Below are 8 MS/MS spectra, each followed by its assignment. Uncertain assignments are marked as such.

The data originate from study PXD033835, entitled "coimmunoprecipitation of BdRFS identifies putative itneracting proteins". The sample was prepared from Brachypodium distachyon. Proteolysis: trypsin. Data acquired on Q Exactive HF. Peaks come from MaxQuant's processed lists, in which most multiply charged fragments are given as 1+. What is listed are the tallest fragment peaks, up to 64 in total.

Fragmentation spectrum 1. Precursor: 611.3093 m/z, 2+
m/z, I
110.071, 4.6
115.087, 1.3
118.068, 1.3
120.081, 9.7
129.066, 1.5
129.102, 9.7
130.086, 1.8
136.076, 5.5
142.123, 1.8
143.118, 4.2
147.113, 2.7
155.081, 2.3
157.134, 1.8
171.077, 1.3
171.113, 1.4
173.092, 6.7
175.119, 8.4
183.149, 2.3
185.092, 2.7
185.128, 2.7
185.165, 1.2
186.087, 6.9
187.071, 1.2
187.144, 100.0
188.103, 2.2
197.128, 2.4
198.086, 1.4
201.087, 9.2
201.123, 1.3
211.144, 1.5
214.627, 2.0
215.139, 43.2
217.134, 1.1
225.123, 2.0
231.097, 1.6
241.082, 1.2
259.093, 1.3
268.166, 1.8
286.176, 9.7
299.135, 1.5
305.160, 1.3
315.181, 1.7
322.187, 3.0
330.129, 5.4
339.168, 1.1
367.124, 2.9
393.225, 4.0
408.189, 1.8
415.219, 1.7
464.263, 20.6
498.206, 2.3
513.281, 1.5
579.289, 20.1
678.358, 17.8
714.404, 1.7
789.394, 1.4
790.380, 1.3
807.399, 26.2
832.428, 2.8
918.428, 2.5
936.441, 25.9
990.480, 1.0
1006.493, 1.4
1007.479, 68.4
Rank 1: TLAEEVN[+0.9840]AAFR
P(correct): 99%
Backbone bonds with an ion: 9 of 10 | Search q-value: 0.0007 | Protein match: Glyceraldehyde-3-phosphate dehydrogenase (LOC100846055, A0A0Q3GPX9) | Position in protein: 328-338 | Organism: Brachypodium distachyon
What each peak is: 120.081 F immonium | 157.134 int(LA-CO) | 173.092 int(AE-CO) | 175.119 y1 | 185.128 int(LA) | 187.071 int(N[+0.9840]A) | 187.144 a2 | 197.128 b2-H2O | 201.087 int(AE) | 215.139 b2 | 231.097 int(EE-CO) | 241.082 int(EE-H2O) | 259.093 int(EE) | 268.166 b3-H2O | 286.176 b3 | 305.160 y2-NH3 | 322.187 y2 | 330.129 int(AEE) | 393.225 y3 | 415.219 b4 | 464.263 y4 | 579.289 y5 | 678.358 y6 | 789.394 y7-H2O | 790.380 y7-NH3 | 807.399 y7 | 918.428 y8-H2O | 936.441 y8 | 1007.479 y9

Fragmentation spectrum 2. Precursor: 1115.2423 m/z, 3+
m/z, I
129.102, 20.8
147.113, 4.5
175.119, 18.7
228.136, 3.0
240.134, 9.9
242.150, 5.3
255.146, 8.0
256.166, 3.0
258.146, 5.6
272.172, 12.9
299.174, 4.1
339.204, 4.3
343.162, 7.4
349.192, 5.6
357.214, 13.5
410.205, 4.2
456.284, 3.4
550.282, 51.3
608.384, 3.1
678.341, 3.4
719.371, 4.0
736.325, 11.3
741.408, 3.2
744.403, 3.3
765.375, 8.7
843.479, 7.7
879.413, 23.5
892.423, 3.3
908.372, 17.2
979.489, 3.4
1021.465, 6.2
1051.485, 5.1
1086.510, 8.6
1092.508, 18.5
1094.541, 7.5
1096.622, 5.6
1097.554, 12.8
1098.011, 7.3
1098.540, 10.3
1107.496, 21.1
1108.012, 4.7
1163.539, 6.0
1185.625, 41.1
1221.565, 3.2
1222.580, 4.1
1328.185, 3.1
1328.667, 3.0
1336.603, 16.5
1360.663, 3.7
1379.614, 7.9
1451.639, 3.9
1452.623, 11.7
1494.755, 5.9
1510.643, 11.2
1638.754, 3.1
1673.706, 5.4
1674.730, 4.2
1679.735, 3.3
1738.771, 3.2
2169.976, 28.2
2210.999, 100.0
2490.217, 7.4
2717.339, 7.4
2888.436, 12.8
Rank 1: EKVVGIDLGTTNSAVAAM[+15.9949]EAGKPTVITNAEGQR
P(correct): 60%
What each peak is: 175.119 y1 | 240.134 b2-H2O | 258.146 b2 | 339.204 b3-H2O | 357.214 b3 | 456.284 b4 | 608.384 b6-H2O | 741.408 b7 | 1185.625 y11 | 2490.217 y25 | 2888.436 y29

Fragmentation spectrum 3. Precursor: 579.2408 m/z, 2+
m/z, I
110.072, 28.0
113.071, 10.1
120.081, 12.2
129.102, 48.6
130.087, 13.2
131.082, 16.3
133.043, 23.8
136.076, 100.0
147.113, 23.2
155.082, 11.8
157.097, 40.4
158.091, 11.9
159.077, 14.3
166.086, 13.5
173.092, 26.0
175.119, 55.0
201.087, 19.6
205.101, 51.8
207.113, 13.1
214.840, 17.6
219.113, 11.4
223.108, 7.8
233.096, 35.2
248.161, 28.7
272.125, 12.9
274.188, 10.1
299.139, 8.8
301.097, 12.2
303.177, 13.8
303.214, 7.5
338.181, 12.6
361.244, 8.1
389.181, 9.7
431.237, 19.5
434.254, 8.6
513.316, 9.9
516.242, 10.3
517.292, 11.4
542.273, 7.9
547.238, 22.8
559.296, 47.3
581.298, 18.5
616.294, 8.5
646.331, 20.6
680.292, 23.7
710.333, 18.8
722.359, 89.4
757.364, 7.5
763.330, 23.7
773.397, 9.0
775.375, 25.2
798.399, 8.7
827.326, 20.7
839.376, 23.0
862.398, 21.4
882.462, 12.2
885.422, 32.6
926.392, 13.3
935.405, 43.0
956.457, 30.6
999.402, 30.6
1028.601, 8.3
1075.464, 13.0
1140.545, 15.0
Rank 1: GTC[+57.0215]EEM[+15.9949]MKR
P(correct): 95%
Backbone bonds with an ion: 6 of 8 | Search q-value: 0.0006
What each peak is: 131.082 a2 | 133.043 C(cam) immonium | 158.091 y1-NH3 | 159.077 b2 | 175.119 y1 | 301.097 b3-H2O | 303.214 y2 | 434.254 y3 | 517.292 y4-CH4SO | 547.238 p-CH4SO++ | 646.331 y5-CH4SO | 710.333 y5 | 775.375 y6-CH4SO | 839.376 y6 | 935.405 y7-CH4SO | 999.402 y7

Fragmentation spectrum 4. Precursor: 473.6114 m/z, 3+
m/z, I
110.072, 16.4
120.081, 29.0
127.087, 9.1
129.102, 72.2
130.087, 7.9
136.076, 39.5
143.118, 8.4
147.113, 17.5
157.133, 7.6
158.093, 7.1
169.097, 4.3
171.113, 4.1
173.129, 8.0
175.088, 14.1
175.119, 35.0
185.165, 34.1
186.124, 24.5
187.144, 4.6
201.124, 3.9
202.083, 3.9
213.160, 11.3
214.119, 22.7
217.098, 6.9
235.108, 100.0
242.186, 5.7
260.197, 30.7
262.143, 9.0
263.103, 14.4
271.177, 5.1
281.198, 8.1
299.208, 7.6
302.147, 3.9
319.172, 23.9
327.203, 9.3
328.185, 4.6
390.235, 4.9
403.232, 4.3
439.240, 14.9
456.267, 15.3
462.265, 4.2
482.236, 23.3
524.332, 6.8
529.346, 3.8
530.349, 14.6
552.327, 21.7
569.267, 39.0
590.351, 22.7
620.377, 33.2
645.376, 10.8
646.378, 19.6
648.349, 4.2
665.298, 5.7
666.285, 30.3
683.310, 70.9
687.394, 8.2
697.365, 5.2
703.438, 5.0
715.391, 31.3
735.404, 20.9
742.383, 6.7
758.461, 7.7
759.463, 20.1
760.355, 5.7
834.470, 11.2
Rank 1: RPQGLYISLKDK as its M+1 isotope
P(correct): 99%
Backbone bonds with an ion: 7 of 11 | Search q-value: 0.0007 | Protein match: Malic enzyme (LOC100833074, I1HL52) | Position in protein: 135-146 | Organism: Brachypodium distachyon
What each peak is: 129.102 y1-H2O | 130.087 y1-NH3 | 136.076 Y immonium | 147.113 y1 | 262.143 y2 | 390.235 y3 | 439.240 b4 | 524.332 a5 | 552.327 b5 | 590.351 y5 | 687.394 a6 | 703.438 y6 | 715.391 b6

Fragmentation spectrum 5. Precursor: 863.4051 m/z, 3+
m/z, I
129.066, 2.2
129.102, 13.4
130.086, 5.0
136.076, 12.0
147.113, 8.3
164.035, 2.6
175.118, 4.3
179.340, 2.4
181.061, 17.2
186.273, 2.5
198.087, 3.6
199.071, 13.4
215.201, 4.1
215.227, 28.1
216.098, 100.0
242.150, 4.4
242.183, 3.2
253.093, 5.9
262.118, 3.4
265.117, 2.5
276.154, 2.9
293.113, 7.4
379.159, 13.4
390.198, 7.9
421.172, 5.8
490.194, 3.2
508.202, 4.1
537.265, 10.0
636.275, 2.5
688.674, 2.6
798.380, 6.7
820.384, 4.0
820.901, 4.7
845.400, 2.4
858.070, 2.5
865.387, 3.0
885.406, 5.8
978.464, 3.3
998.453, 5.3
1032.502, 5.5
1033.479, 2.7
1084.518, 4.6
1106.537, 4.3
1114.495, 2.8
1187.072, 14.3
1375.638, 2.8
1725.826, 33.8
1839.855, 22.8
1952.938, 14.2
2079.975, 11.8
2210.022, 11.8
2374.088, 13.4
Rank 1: SQYEQLAEQNRKDAEAW[+3.9949]FNEK
P(correct): 85%
Backbone bonds with an ion: 12 of 20 | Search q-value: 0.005 | Protein match: Keratin, type I cytoskeletal 10 (KRT10, P13645) | Position in protein: 323-343 | Organism: Homo sapiens
What each peak is: 129.102 y1-H2O | 130.086 y1-NH3 | 136.076 Y immonium | 147.113 y1 | 198.087 b2-H2O | 199.071 b2-NH3 | 216.098 b2 | 242.150 int(QL) | 262.118 int(AW[+3.9949]) | 265.117 int(YE-CO) | 276.154 y2 | 293.113 int(YE) | 379.159 b3 | 390.198 y3 | 421.172 int(QYE) | 490.194 b4-H2O | 508.202 b4 | 537.265 y4 | 798.380 y6 | 820.384 b7 | 998.453 y8 | 1032.502 y17-NH3++ | 1187.072 y19++ | 1839.855 y15 | 1952.938 y16 | 2210.022 y18

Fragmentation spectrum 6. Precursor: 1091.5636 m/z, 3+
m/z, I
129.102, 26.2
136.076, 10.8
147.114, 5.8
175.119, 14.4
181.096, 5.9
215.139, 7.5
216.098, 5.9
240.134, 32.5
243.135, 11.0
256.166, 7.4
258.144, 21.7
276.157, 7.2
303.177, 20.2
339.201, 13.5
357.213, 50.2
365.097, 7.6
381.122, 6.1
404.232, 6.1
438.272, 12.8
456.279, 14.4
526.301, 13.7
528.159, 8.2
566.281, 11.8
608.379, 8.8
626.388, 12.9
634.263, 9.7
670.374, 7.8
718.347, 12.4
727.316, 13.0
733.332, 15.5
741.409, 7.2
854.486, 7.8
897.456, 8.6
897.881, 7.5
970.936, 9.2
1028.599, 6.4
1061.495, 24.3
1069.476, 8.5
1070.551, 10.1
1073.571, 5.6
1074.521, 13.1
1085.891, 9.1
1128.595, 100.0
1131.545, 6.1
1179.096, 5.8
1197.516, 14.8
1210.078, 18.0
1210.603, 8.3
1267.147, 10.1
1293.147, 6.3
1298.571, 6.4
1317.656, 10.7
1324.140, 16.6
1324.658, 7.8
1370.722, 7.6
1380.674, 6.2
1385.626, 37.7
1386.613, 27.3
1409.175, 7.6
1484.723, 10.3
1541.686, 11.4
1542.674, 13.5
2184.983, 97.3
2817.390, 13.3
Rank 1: EKVVGIDLGTTNSAVAAM[+15.9949]EGGKPTIVTNAEGAR
P(correct): 90%
Backbone bonds with an ion: 12 of 32 | Protein match: Uncharacterized protein (LOC100825296, I1HKJ4) | Position in protein: 47-79 | Organism: Brachypodium distachyon
What each peak is: 175.119 y1 | 215.139 int(TI) | 216.098 int(TN) | 240.134 b2-H2O | 256.166 int(VVG) | 258.144 b2 | 303.177 y3 | 339.201 b3-H2O | 357.213 b3 | 438.272 b4-H2O | 456.279 b4 | 608.379 b6-H2O | 626.388 b6 | 718.347 y7 | 741.409 b7 | 854.486 b8 | 1085.891 p-NH3+++ | 1128.595 y11 | 1210.078 y25++ | 1210.603 b12-NH3 | 1324.140 y27++ | 1370.722 y14 | 1380.674 y28++ | 1409.175 y29++ | 2817.390 y29

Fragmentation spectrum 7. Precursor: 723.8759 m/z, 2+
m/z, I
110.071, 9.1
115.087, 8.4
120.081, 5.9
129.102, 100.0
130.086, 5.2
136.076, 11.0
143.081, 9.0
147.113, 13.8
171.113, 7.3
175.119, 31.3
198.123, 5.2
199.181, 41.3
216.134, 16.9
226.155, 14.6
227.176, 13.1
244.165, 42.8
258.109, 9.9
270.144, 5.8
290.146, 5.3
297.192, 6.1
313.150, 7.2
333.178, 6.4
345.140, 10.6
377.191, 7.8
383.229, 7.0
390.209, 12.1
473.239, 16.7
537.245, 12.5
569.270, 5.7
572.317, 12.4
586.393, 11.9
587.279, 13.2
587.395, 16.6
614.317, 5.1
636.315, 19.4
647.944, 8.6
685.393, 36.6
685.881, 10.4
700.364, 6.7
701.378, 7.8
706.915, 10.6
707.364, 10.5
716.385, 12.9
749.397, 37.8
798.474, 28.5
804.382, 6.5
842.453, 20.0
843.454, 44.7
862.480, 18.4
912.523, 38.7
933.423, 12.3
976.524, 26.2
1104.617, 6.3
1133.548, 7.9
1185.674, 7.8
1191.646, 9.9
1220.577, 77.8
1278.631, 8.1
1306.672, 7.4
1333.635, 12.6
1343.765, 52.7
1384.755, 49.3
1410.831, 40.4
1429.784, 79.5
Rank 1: IISSIEQKEES[+27.9949]R
P(correct): 85%
Backbone bonds with an ion: 7 of 11 | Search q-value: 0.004
What each peak is: 175.119 y1 | 199.181 a2 | 227.176 b2 | 290.146 y2 | 383.229 b4-H2O | 804.382 y6 | 933.423 y7 | 1133.548 y9 | 1220.577 y10 | 1333.635 y11

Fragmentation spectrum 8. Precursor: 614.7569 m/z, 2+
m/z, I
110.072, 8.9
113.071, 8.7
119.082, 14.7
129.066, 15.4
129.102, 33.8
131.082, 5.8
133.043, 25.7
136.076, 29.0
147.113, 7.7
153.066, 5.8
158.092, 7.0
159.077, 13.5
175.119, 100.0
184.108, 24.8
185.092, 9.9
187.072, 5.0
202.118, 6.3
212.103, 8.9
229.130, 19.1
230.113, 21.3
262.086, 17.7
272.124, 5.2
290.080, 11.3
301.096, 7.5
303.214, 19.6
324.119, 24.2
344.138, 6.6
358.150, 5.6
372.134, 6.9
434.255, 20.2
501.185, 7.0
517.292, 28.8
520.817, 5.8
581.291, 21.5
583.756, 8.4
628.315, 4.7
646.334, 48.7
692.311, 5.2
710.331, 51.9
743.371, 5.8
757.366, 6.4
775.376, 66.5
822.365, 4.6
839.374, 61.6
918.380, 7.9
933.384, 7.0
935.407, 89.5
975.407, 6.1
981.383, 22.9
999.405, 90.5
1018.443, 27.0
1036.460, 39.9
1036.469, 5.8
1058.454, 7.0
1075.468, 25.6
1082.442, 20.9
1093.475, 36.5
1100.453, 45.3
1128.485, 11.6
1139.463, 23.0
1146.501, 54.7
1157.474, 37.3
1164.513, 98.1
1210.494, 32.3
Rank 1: AGTC[+57.0215]EEM[+15.9949]MKR
P(correct): 90%
Other contenders: AGTC[+57.0215]EEMM[+15.9949]KR (5%)
Backbone bonds with an ion: 9 of 9 | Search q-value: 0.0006
What each peak is under the best match: 129.066 b2 | 133.043 C(cam) immonium | 158.092 y1-NH3 | 175.119 y1 | 202.118 a3 | 212.103 b3-H2O | 230.113 b3 | 303.214 y2 | 372.134 b4-H2O | 434.255 y3 | 517.292 y4-CH4SO | 581.291 y4 | 646.334 y5-CH4SO | 710.331 y5 | 775.376 y6-CH4SO | 839.374 y6 | 935.407 y7-CH4SO | 999.405 y7 | 1036.460 y8-CH4SO | 1082.442 y8-H2O | 1093.475 y9-CH4SO | 1100.453 y8 | 1139.463 y9-H2O | 1157.474 y9